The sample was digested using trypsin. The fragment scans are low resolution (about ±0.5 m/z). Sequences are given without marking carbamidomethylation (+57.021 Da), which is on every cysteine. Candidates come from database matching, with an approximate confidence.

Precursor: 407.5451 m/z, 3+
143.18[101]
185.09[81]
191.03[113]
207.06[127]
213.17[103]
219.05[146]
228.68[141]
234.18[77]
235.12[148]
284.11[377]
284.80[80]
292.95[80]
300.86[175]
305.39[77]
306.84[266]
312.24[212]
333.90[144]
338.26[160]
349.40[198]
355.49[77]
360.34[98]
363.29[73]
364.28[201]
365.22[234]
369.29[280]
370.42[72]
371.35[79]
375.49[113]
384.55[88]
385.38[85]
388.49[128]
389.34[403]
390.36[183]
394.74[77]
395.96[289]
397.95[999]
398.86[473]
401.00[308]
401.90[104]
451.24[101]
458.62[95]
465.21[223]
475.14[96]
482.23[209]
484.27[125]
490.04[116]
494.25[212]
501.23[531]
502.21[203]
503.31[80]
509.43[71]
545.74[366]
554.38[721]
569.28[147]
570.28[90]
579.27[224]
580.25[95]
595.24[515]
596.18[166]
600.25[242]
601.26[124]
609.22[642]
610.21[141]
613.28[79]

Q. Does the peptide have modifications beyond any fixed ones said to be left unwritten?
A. No modifications to list.

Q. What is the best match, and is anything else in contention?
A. LKEIQDEMSK
Estimated probability: 0.99

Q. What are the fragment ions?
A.
234.18 y2
305.39 y5++
306.84 b5++
365.22 y3
369.29 y6++
371.35 b3
484.27 b4
494.25 y4
554.38 y9++
609.22 y5
610.21 y5 M+1

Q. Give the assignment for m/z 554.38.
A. Identity of m/z 554.38: y9++ - the last 9 residues (KEIQDEMSK), charge 2+.

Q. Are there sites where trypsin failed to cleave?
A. Count: 1. Location: after K2.

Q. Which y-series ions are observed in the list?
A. y2, y3, y4, y5, y6 and y9.